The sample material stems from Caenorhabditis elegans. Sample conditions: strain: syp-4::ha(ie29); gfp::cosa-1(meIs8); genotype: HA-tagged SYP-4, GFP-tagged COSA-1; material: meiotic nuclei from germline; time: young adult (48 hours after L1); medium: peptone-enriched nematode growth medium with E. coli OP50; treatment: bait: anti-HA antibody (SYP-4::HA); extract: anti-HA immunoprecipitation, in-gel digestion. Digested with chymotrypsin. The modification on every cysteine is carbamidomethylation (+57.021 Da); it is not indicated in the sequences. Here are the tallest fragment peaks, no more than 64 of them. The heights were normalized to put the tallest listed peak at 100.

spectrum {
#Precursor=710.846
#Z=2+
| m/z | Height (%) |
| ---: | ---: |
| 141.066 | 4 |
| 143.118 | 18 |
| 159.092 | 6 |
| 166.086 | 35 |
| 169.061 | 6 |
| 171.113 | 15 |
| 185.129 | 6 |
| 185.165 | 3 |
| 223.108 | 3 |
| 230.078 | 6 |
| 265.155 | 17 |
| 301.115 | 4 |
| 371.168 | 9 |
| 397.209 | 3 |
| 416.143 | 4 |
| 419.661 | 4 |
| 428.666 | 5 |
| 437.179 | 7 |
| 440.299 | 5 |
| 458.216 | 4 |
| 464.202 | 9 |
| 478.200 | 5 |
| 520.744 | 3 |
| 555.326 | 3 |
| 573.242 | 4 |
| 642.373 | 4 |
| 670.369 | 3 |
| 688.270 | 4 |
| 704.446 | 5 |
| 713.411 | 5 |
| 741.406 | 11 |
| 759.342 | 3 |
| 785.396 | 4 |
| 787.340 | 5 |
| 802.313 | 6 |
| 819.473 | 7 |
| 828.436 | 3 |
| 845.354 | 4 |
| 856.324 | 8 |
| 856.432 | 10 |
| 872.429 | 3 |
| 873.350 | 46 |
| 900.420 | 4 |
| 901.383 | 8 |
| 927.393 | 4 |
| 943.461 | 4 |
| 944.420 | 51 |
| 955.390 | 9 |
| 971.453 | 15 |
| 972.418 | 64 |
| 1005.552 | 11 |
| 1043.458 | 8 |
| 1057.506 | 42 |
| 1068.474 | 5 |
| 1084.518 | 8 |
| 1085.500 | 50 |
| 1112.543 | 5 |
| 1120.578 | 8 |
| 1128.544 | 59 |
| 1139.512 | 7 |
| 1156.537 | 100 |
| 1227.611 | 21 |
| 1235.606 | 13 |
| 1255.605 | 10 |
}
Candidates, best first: {"ANDDWDRVIAVF": "near certain"}
Modifications: none; Calculated mass: 1419.6783 Da; Intensity explained: 81%; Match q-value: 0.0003; Protein's organism: Caenorhabditis elegans; Precursor neutral mass: 1419.677 Da
Ions assigned:
int(AV-CO)	143.118
immonium W	159.092
y1+	166.086
b2-NH3+	169.061
int(AV)	171.113
int(IA)	185.129
int(ND)	230.078
y2+	265.155
b3+	301.115
b4+	416.143
b7-NH3++	428.666
b7++	437.179
int(RVIA)	440.299
int(WDR)	458.216
b8-NH3++	478.200
int(DWDR)	573.242
y6+	704.446
y7+	819.473
a7+	845.354
b7-NH3+	856.324
b7+	873.350
a8+	944.420
b8-NH3+	955.390
b8+	972.418
y8+	1005.552
a9+	1057.506
b9-NH3+	1068.474
b9+	1085.500
y9+	1120.578
a10+	1128.544
b10-NH3+	1139.512
b10+	1156.537
a11+	1227.611
y10+	1235.606
b11+	1255.605